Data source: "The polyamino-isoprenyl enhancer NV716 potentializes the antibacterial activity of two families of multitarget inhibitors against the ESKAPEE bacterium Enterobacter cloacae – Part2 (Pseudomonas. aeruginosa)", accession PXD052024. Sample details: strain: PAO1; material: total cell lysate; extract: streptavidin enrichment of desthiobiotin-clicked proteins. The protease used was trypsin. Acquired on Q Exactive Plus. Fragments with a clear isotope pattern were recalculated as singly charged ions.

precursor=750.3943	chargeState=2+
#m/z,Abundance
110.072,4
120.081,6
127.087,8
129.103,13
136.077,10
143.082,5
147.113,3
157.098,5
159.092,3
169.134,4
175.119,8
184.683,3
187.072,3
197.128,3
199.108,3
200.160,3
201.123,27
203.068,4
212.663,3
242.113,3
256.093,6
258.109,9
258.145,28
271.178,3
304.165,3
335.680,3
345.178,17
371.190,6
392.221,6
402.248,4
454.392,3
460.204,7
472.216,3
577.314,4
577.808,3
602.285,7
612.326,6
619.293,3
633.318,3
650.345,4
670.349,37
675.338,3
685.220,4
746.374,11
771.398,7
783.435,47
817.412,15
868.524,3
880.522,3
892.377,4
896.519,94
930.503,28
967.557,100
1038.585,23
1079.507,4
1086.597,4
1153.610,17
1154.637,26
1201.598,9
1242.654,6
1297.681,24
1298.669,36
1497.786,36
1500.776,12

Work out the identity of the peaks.
175.119	y1
402.248	y4
675.338	y7
746.374	y8
817.412	y9
930.503	y10
1086.597	y12
1201.598	y13
143.082	b2
670.349	y15-H2O(2+)

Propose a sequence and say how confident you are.
#1 AAGVDGVLAATGDAVGR (confidence 99%)